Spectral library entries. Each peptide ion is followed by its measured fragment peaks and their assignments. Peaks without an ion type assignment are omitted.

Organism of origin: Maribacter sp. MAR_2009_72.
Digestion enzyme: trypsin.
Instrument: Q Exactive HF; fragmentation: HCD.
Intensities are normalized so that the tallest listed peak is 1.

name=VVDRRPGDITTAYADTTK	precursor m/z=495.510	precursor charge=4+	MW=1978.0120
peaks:
136.076	1.000 [Imm-Y];
147.112	0.355 [y1];
171.149	0.184 [a2];
230.151	0.088 [y2-H2O];
248.160	0.387 [y2];
299.164	0.085 [b8+++];
349.209	0.676 [y3];
349.671	0.108 [y6++];
464.235	0.388 [y4];
504.781	0.099 [b9++];
535.271	0.725 [y5];
544.283	0.859 [b15+++];
555.307	0.114 [b10++];
596.826	0.558 [b11-H2O++];
605.831	0.338 [b11++];
632.339	0.130 [b12-H2O++];
641.348	0.503 [b12++];
698.335	0.603 [y6];
722.882	0.113 [b13++];
769.372	0.185 [y7]
$$$$
Confidence in the match: confident

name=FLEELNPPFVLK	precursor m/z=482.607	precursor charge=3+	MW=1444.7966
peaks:
102.055	0.102 [Imm-E];
120.081	1.000 [Imm-F];
129.102	0.204 [y1-H2O];
130.086	0.114 [y1-NH3];
147.113	0.191 [y1];
195.115	0.017 [PP internal];
215.139	0.090 [LE-CO internal];
217.134	0.072 [PF-CO internal];
225.123	0.018 [LE-H2O internal];
228.134	0.078 [LN internal];
231.097	0.077 [EE-CO internal];
233.165	0.609 [a2];
241.082	0.085 [EE-H2O internal];
242.186	0.024 [y2-H2O];
243.133	0.131 [LE internal];
245.128	0.164 [PF internal];
247.143	0.024 [FV internal];
259.092	0.211 [EE internal];
260.196	0.133 [y2];
261.160	0.350 [b2];
302.198	0.086 [y5++];
342.181	0.078 [PPF internal];
344.197	0.218 [PFV internal];
350.723	0.428 [y6++];
354.166	0.074 [LEE-H2O internal];
359.263	0.089 [y3];
372.178	0.169 [LEE internal];
390.202	0.162 [b3];
441.252	0.163 [PPFV internal];
457.278	0.059 [PFVL internal];
485.263	0.031 [LEEL internal];
491.247	0.042 [a4];
501.235	0.032 [b4-H2O];
506.332	0.087 [y4];
519.245	0.213 [b4];
603.387	0.513 [y5];
632.329	0.035 [b5];
700.438	0.860 [y6];
746.377	0.020 [b6];
814.484	0.054 [y7]
$$$$
Confidence in the match: confident

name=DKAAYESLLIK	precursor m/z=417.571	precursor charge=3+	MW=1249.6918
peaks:
102.055	0.416 [Imm-E];
129.102	0.456 [y1-H2O];
130.086	0.214 [y1-NH3];
136.075	1.000 [Imm-Y];
147.113	0.445 [y1];
173.129	0.190 [SL-CO internal];
187.144	0.965 [y3++];
199.180	0.146 [LL-CO internal];
201.124	0.167 [SL internal];
226.118	0.064 [b2-H2O];
227.175	0.105 [LL internal];
242.184	0.037 [y2-H2O];
243.683	0.031 [y4++];
244.128	0.046 [b2];
260.196	0.370 [y2];
271.178	0.036 [KAA internal];
293.113	0.046 [YE internal];
297.155	0.098 [b3-H2O];
306.146	0.026 [AAY internal];
312.156	0.058 [ESL-H2O internal];
314.206	0.210 [SLL internal];
315.165	0.086 [b3];
330.166	0.041 [ESL internal];
358.209	0.036 [a4];
369.178	0.045 [b4-NH3];
373.279	0.279 [y3];
386.203	0.322 [b4];
434.240	0.041 [KAAY internal];
486.364	0.120 [y4];
531.250	0.027 [b5-H2O];
549.261	0.221 [b5];
573.396	0.352 [y5];
684.426	0.109 [y6-H2O];
702.437	0.103 [y6];
747.327	0.037 [b7-H2O]
$$$$
Confidence in the match: confident

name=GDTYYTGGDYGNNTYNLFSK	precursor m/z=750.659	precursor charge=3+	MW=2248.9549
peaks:
173.056	0.136 [b2];
216.098	0.172 [TGG internal];
216.134	0.115 [y2-H2O];
230.078	0.195 [GGD internal];
234.145	0.821 [y2];
256.093	0.463 [b3-H2O];
274.104	0.722 [b3];
331.125	0.350 [TGGD internal];
336.119	0.143 [GDY internal];
381.213	0.886 [y3];
409.171	0.194 [a4];
419.157	0.383 [b4-H2O];
437.167	0.269 [b4];
494.298	0.352 [y4];
572.234	0.128 [a5];
600.226	0.141 [b5];
608.340	0.653 [y5];
683.274	0.110 [b6-H2O];
771.403	1.000 [y6];
872.450	0.641 [y7];
968.491	0.130 [y8-H2O];
969.477	0.212 [y8-NH3];
986.497	0.391 [y8];
1100.537	0.187 [y9];
1140.538	0.361 [y10-NH3];
1157.552	0.456 [y10];
1320.615	0.152 [y11]
$$$$
Confidence in the match: confident